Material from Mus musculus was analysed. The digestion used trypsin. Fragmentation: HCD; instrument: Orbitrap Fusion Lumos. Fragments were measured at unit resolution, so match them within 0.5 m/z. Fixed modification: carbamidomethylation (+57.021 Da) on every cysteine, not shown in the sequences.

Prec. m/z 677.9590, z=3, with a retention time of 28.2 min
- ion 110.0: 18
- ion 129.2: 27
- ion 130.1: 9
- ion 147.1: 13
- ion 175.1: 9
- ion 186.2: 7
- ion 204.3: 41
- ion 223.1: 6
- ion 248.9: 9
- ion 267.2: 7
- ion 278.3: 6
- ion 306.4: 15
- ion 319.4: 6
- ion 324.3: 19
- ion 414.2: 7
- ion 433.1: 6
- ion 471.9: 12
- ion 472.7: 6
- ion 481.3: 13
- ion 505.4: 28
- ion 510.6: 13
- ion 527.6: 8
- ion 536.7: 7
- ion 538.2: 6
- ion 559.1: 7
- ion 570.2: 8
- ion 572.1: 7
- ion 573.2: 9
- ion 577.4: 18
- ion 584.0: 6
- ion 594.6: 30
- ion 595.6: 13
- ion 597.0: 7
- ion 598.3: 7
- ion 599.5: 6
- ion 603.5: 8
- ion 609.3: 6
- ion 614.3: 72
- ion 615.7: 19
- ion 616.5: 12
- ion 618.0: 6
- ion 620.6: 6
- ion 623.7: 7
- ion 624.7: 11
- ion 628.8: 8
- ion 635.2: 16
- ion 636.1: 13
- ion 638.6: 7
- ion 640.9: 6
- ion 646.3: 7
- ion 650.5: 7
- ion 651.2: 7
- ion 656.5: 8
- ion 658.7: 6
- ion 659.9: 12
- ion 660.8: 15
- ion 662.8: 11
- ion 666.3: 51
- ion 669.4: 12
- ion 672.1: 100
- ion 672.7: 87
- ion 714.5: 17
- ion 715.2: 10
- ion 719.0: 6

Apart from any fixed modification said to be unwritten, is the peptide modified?
No, nothing to report.

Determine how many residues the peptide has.
Number of residues: 18.

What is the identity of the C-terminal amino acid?
Lysine [K].

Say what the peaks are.
| m/z | ion |
|---|---|
| 147.1 | y1 |
| 204.3 | y2 |
| 319.4 | y3 |
| 577.4 | y5 |
| 714.5 | y6 |
| 471.9 | y8^2+ |
| 628.8 | y11^2+ |
| 324.3 | b3 |
| 481.3 | b9^2+ |
| 603.5 | b11^2+ |
| 659.9 | b12^2+ |
| 129.2 | y1-H2O |
| 186.2 | y2-H2O |
| 594.6 | b11-H2O^2+ |
| 672.1 | prec-H2O^3+ |

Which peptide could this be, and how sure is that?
{"EGHHEEGGKEDLHEEDGK": "99%"}

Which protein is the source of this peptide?
High mobility group nucleosome-binding domain-containing protein 5 (Hmgn5, Q9JL35), residues 336 to 353.